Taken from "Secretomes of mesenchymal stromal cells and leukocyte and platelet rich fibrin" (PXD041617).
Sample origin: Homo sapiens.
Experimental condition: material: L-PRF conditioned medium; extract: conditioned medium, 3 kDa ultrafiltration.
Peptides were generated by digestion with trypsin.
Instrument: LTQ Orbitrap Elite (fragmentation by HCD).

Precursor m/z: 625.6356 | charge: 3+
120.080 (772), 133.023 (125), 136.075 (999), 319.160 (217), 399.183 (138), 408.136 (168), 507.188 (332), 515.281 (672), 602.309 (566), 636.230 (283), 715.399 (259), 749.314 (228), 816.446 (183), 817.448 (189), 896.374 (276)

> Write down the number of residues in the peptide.
Residue count: 16.

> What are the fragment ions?
319.160 y3; 515.281 y5; 602.309 y6; 715.399 y7; 816.446 y8; 507.188 b4; 636.230 b5; 749.314 b6; 896.374 b7; 399.183 internal-SPVD; 408.136 internal-YDE; 120.080 imm. F; 136.075 imm. Y; 817.448 y8 iso1

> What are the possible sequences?
PMYDEIFYTLSPVDGK - 99%

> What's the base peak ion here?
The ion imm. Y accounts for m/z 136.075: the immonium ion of tyrosine.

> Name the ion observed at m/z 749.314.
At m/z 749.314 the ion is b6, which denotes the first 6 residues (PMYDEI), charge 1+.

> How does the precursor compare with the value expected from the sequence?
Error in ppm: +2.2 (calculated m/z 625.6342).

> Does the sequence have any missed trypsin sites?
No.